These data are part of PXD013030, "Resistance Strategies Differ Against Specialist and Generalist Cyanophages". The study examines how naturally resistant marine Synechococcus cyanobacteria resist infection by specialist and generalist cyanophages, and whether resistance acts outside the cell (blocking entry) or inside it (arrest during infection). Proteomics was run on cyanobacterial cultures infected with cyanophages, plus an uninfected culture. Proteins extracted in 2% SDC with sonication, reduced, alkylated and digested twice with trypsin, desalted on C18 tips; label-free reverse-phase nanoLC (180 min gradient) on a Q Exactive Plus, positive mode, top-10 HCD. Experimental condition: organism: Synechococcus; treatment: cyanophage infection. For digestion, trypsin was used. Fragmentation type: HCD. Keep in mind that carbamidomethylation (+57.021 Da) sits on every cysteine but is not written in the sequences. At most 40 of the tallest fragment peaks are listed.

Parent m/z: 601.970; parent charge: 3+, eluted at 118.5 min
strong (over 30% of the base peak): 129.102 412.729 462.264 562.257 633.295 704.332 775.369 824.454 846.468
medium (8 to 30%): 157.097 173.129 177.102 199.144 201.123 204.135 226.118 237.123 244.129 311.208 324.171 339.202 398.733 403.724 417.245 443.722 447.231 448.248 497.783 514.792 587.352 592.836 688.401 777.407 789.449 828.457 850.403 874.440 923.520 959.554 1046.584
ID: [Acetyl]-M[Oxidation]KTPLTEAVAAADSQGR, fairly confident
Molecular formula: C74H126N22O28S
Explained intensity: 30%
Bond coverage: 6 of 16
Measured neutral mass: 1802.888 Da
Residues the ladder does not order: M1-A8, S14-R17
Ion assignments: [(447.231, "y4"), (562.257, "y5"), (633.295, "y6"), (704.332, "y7"), (775.369, "y8"), (874.440, "y9")]
Probably mixed in: GVSLGTTGIGGVGK [z=2] - b2 157.097, y2 204.135, b3 244.129, y5 417.245, y7 587.352, y8 688.401, y9 789.449, y10 846.468, y11 959.554, y12 1046.584